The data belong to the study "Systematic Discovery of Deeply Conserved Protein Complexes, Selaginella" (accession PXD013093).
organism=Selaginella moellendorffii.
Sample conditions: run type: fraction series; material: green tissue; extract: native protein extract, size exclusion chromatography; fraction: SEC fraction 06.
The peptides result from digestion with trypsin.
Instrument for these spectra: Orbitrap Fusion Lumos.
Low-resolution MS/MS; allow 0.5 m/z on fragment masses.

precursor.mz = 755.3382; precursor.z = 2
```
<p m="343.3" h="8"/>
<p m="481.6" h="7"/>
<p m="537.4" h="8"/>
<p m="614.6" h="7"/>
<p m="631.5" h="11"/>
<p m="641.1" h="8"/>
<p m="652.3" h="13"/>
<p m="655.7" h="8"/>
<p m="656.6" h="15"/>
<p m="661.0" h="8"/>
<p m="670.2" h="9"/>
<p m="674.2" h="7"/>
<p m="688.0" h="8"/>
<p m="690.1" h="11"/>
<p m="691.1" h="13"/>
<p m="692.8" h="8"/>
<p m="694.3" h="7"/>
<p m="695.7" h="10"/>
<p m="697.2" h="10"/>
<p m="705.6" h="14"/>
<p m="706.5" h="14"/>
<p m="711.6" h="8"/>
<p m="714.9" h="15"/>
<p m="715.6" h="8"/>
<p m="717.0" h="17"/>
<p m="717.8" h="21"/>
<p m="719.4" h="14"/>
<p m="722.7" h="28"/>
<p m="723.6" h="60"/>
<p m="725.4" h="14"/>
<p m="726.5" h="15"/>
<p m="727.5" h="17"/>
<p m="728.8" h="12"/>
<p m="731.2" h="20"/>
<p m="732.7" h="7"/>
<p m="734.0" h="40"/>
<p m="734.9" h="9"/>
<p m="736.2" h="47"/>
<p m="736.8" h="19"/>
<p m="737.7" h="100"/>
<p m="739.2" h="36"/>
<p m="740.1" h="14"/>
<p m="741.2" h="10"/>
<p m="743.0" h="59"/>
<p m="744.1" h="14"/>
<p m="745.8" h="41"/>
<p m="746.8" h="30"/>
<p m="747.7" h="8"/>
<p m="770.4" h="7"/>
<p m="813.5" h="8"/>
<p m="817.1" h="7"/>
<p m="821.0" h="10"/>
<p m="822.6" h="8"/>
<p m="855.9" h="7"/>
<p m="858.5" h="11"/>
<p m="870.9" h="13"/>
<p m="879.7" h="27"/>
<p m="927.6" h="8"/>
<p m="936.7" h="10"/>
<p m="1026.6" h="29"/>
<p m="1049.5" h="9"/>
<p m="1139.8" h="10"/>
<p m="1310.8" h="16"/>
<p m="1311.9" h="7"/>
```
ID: AQGNLM[Oxidation]GAVDEM[Oxidation]NK
Estimated probability: 98%
Chemical formula: C59H100N18O24S2
Calculated mass: 1508.6599 Da
Error: +1.3 ppm
Share of listed intensity explained: 15%
Bonds covered: 7 of 13
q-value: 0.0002
Observed mass: 1508.662 Da
Residues whose order the peaks leave open: A1-Q2, G3-N4, A8-V9, E11-K14
What each peak is:
  1026.6 y9
  879.7 y8
  1310.8 y12
  652.3 y5
  631.5 b6
  858.5 b9
  1139.8 y10
  343.3 a4
  537.4 y4
  822.6 y7
  614.6 b6-17
  1311.9 y12 M+1